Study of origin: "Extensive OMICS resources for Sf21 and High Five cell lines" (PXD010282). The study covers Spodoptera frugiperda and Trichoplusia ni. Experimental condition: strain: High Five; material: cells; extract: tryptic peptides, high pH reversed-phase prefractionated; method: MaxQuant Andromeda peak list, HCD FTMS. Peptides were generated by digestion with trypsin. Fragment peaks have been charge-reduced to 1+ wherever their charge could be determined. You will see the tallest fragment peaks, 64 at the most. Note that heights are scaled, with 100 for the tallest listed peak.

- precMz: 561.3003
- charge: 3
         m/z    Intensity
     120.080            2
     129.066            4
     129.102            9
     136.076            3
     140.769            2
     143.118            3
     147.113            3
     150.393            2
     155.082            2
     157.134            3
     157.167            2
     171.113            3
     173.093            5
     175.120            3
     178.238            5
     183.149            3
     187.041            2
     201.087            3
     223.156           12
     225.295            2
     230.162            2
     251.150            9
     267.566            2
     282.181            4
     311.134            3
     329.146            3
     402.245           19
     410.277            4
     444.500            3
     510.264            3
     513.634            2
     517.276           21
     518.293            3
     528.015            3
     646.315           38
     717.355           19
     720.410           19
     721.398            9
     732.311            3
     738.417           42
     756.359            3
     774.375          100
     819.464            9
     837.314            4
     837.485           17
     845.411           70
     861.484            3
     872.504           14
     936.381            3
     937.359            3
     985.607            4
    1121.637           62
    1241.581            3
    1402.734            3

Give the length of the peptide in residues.
16 residues in total.

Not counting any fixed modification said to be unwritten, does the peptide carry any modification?
Nope.

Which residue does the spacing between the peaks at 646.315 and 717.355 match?
The step is 71.040; alanine (A) has residue mass 71.037 and matches it.

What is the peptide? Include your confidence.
{"EAQKPIAVAGAEDNRL": "99%"}

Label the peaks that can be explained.
int. AG at 129.066, int. AV-CO at 143.118, int. AV at 171.113, a2 at 173.093, b2 at 201.087, int. PIA at 282.181, b3-H2O at 311.134, b3 at 329.146, y3 at 402.245, int. KPIA at 410.277, y4 at 517.276, y5 at 646.315, y6 at 717.355, b7-H2O at 720.410, b7 at 738.417, y7-H2O at 756.359, y7 at 774.375, b8 at 837.485, y8 at 845.411

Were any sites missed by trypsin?
The sequence shows 1: after R15.

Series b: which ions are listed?
b2, b3, b7 and b8.

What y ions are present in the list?
y3, y4, y5, y6, y7 and y8.